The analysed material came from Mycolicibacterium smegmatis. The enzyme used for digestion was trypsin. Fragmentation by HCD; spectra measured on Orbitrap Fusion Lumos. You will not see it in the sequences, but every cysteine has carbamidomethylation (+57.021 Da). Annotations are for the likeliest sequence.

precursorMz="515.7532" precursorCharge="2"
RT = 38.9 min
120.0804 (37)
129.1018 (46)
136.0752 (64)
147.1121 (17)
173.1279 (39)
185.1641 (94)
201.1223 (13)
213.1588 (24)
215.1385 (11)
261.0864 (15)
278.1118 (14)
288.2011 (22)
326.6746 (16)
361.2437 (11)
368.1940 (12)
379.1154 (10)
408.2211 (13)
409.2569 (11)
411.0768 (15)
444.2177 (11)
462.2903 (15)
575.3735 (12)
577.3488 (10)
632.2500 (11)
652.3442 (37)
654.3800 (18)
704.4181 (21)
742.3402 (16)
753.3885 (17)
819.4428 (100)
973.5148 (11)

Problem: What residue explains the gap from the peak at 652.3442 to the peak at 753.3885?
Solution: The spacing of 101.0443 matches threonine (T), whose residue mass is 101.0477.

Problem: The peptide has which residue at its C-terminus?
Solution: Lysine, symbol K.

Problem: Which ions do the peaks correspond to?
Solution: Imm-F at 120.0804, y1-H2O at 129.1018, Imm-Y at 136.0752, y1 at 147.1121, b2-NH3 at 261.0864, b2 at 278.1118, y6++ at 326.6746, y7-H2O++ at 368.1940, y4 at 408.2211, y6 at 652.3442, y7 at 753.3885

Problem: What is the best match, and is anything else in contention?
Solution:
* YNTPFGGFK, high
Likely also present: VLDELTLTK (2+), giving b2 at 213.1588, y3 at 361.2437, y4 at 462.2903, y5 at 575.3735, y6 at 704.4181, y7 at 819.4428